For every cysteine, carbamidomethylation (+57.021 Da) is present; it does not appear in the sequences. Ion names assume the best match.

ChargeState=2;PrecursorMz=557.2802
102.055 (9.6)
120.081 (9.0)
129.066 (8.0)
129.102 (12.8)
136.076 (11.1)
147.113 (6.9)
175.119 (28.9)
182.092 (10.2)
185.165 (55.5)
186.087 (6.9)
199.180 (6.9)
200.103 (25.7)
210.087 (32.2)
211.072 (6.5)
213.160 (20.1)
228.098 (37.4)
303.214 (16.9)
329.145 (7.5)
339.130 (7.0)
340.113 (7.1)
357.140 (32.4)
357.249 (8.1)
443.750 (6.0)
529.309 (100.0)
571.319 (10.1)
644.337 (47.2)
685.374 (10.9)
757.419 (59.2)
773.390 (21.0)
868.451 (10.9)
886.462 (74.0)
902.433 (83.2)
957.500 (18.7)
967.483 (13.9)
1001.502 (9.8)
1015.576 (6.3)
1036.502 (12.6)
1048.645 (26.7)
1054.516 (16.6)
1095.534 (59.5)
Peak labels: 175.12 (y1); 303.21 (y2); 529.31 (y4); 644.34 (y5); 757.42 (y6); 886.46 (y7); 957.50 (y8); 228.10 (b2); 357.14 (b3); 868.45 (y7-H2O); 210.09 (b2-H2O); 211.07 (b2-NH3); 339.13 (b3-H2O); 340.11 (b3-NH3); 129.07 (a1); 200.10 (a2); 329.15 (a3); 102.06 (imm E)
Ranking:
* (+42.01)-NAELDPEKR, 55%
Observed mass: 1112.546 Da

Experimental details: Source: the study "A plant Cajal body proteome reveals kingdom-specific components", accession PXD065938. Sample origin: Nicotiana benthamiana. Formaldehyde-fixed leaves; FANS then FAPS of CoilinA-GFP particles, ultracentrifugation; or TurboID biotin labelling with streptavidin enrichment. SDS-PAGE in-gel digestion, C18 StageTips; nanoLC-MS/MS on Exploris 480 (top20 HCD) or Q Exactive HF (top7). Conditions of this sample: material: leaf nuclear fractions and isolated Cajal bodies; extract: fluorescence-activated sorted nuclei and particles, crosslink reversed; method: label-free, Orbitrap Exploris 480, top20 HCD; pooled peak list. Digestion: trypsin. Fragments with a clear isotope pattern were recalculated as singly charged ions.